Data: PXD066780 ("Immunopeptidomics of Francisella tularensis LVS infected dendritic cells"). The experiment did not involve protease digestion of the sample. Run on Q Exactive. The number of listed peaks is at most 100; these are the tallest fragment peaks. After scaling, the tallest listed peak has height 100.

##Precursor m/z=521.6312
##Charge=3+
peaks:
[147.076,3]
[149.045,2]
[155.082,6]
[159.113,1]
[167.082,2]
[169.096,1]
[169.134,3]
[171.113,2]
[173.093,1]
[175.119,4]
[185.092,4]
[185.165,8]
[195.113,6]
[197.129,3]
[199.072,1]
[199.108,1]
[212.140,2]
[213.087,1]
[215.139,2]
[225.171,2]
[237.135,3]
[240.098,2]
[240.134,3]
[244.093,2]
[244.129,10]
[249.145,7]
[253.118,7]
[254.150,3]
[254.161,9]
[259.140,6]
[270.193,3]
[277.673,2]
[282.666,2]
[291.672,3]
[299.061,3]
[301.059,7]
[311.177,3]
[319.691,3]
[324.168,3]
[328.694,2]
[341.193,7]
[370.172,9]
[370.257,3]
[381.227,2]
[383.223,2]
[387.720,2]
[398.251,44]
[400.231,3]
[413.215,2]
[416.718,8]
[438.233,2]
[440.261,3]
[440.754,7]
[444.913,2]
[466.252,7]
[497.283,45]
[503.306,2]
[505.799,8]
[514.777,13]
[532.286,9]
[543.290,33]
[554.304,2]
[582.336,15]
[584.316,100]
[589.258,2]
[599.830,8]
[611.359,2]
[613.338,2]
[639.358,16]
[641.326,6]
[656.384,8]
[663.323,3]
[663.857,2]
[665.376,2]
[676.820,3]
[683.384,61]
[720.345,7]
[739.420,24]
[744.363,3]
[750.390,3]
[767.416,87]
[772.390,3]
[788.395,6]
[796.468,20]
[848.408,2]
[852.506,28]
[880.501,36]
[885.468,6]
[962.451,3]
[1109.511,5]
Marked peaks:
147.076: y2 +AG
244.129: y3 +P
400.231: y4 +R
497.283: y5 +P
249.145: y5++
584.316: y6 +S
683.384: y7 +V
796.468: y8 +L
270.193: b2 +RL
398.251: b3 +Q
582.336: b5 +PS
291.672: b5++
639.358: b6 +G
767.416: b7 +Q
880.501: b8 +L
440.754: b8++
665.376: y7-H2O
381.227: b3-NH3
282.666: b5-H2O++
311.177: b6-H2O++
750.390: b7-NH3
370.257: a3
611.359: a6
739.420: a7
852.506: a8
167.082: int PS-H2O
169.096: int PA
185.092: int PS
254.161: int PR
341.193: int SPR
370.172: int QPSG
440.261: int VSPR
Ranking:
#1 RLQPSGQLVSPRPAG (0.99)
PTMs: none
Chemical formula: C67H115N23O20
Error: +1.9 ppm
Protein: Matrix metalloproteinase-25 (Mmp25, Q3U435)
Position in protein: 395-409
Observed mass: 1561.872 Da
Order taken from the database: R1-L2, P4-S5, A14-G15